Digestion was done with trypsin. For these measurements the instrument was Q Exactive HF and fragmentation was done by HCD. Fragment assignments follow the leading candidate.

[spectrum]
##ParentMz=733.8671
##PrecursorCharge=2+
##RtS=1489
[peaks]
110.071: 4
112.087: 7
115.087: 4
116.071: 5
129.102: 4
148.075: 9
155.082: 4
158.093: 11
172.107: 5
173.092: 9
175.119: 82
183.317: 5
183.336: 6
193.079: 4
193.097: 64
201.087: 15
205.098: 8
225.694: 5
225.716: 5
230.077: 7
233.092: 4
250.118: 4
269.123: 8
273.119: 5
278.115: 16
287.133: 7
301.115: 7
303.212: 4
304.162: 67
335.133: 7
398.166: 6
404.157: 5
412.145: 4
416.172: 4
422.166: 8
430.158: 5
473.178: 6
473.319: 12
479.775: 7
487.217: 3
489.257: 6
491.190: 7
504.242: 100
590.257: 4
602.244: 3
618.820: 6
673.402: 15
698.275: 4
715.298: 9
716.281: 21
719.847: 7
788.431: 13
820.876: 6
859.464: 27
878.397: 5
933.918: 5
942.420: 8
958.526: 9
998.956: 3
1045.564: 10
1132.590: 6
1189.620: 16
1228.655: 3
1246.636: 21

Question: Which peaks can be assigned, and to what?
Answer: 112.087 is immonium R-NH3 | 158.093 is y(1)-NH3 | 173.092 is internal-AE-CO | 175.119 is y(1) | 193.097 is a(1) | 201.087 is internal-AE | 250.118 is a(2) | 278.115 is b(2) | 303.212 is y(2) | 335.133 is b(3) | 404.157 is b(4)-H2O | 422.166 is b(4) | 473.319 is y(4) | 479.775 is y(9)(2+) | 491.190 is b(5)-H2O | 590.257 is b(6)-H2O | 673.402 is y(6) | 788.431 is y(7) | 859.464 is y(8) | 958.526 is y(9) | 1045.564 is y(10) | 1132.590 is y(11) | 1189.620 is y(12) | 1246.636 is y(13)

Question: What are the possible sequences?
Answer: (cam)-YGGSSVADAEGIKR
Confidence: 0.85

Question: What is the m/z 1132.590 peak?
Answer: For m/z 1132.590, the assignment is y(11): the last 11 residues (SSVADAEGIKR), charge 1+.

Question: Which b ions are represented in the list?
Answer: b2, b3 and b4.

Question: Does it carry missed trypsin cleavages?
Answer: 1 skipped, after K13.

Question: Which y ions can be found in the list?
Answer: y1, y2, y4, y6, y7, y8, y9, y10, y11, y12 and y13.